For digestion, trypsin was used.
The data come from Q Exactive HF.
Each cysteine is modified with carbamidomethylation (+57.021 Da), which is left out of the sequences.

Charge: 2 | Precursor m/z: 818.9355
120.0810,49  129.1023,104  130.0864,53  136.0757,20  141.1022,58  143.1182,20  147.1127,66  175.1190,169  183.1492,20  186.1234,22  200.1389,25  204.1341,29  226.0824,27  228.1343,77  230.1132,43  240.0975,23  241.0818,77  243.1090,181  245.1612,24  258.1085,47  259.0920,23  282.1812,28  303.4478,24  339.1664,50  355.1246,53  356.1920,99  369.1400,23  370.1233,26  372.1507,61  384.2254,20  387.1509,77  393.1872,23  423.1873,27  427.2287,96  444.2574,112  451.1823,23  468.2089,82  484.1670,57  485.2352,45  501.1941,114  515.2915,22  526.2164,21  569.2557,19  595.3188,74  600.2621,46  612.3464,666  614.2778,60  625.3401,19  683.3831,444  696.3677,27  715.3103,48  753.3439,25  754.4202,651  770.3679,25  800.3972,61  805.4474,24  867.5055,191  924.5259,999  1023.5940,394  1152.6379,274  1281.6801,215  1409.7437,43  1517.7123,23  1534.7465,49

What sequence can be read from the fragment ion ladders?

The precursor has m/z 818.9355 and charge 2+, which gives a neutral mass of 1635.856 Da.

y ladder, starting at 19.018 for water plus a proton, read from the C-terminus:
y1 175.1190: +156.1012 = R
y? 444.2574: +269.1384 = an unassigned stretch
y? 515.2915: +71.0341 = A
y? 612.3464: +97.0549 = P
y? 683.3831: +71.0367 = A
y? 754.4202: +71.0371 = A
y? 867.5055: +113.0853 = L/I
y? 924.5259: +57.0204 = G
y? 1023.5940: +99.0681 = V
y? 1152.6379: +129.0439 = E
y? 1281.6801: +129.0422 = E
y? 1409.7437: +128.0636 = Q
Last y ion to MH+: 227.12 = a gap that could be A + R, or L/I + N, or Q + V

b-ion series, N-terminus onward, starting at 1.007 (a proton):
b2 228.1343: +227.1270 = a gap that could be A + R, or L/I + N, or Q + V
b3 356.1920: +128.0577 = Q
b4 485.2352: +129.0432 = E
b5 614.2778: +129.0426 = E
b? 770.3679: +156.0901 = a gap that could be R, or G + V

From these steps alone: [gap 227.1270]QEEVGLAAPA[gap 269.1384]R. L = Leu or Ile.

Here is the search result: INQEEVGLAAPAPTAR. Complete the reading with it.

Gap 227.1270 -> IN (227.127)
Gap 269.1384 -> PTA (269.138)
Peptide mass: 1635.858 Da (calculated).

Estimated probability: 0.99
Ions assigned: y1 at 175.1190, a2 at 200.1389, b2 at 228.1343, int(QE-CO) at 230.1132, int(QE-H2O) at 240.0975, int(EE-H2O) at 241.0818, int(NQ) at 243.1090, int(QE) at 258.1085, int(EE) at 259.0920, b3-NH3 at 339.1664, b3 at 356.1920, int(QEE-H2O) at 369.1400, int(NQE) at 372.1507, int(QEE) at 387.1509, y4-NH3 at 427.2287, y4 at 444.2574, b4-NH3 at 468.2089, b4 at 485.2352, int(NQEE) at 501.1941, y5 at 515.2915, y6-NH3 at 595.3188, y6 at 612.3464, b5 at 614.2778, y7 at 683.3831, y14-H2O²⁺ at 696.3677, b7-NH3 at 753.3439, y8 at 754.4202, b7 at 770.3679, y9 at 867.5055, y10 at 924.5259, y11 at 1023.5940, y12 at 1152.6379, y13 at 1281.6801, y14 at 1409.7437